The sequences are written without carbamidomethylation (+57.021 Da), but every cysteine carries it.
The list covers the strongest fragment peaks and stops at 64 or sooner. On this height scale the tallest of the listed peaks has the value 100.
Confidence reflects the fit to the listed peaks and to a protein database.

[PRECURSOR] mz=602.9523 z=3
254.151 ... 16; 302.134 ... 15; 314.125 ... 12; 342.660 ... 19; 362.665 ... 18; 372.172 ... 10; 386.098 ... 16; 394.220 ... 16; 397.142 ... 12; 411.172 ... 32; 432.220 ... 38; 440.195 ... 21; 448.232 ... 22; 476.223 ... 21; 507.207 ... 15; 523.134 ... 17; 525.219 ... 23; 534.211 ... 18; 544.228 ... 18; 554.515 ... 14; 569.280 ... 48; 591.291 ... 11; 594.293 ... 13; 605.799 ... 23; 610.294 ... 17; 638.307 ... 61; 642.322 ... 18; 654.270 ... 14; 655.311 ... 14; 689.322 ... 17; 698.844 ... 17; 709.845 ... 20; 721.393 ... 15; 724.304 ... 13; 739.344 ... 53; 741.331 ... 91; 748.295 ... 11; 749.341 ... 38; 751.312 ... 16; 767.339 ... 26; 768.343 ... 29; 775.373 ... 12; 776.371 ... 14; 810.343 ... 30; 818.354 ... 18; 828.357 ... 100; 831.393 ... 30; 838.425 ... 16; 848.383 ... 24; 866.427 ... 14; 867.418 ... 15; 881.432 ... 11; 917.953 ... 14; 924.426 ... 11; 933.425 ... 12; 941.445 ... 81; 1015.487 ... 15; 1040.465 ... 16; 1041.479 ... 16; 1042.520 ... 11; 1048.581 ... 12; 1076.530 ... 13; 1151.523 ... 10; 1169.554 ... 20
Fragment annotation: [(342.660, "y5²⁺"), (411.172, "b3"), (432.220, "y3"), (507.207, "b4-H2O"), (525.219, "b4"), (569.280, "y4"), (638.307, "b5"), (698.844, "y12²⁺"), (724.304, "y6-NH3"), (741.331, "y6"), (749.341, "b6-H2O"), (767.339, "b6"), (810.343, "y7-H2O"), (828.357, "y7"), (838.425, "a7"), (866.427, "b7"), (924.426, "y8-NH3"), (941.445, "y8"), (1151.523, "y10-H2O"), (1169.554, "y10")]
Peptide call: HSWNLEVLSGDHEQR (99%)
Precursor mass error: -5.2 ppm; Share of listed intensity explained: 48%; Bonds covered: 10 of 14; From protein: La-related protein 7 (Larp7, Q05CL8); Protein positions: 505-519; Species: Mus musculus; Observed mass: 1805.835 Da; Order not shown by the fragments: H1-W3, E13-R15

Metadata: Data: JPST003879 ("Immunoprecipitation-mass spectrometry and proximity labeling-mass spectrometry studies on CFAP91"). Derived from Mus musculus. Experimental condition: method: nanoLC-MS/MS, timsTOF Pro. Digest: trypsin.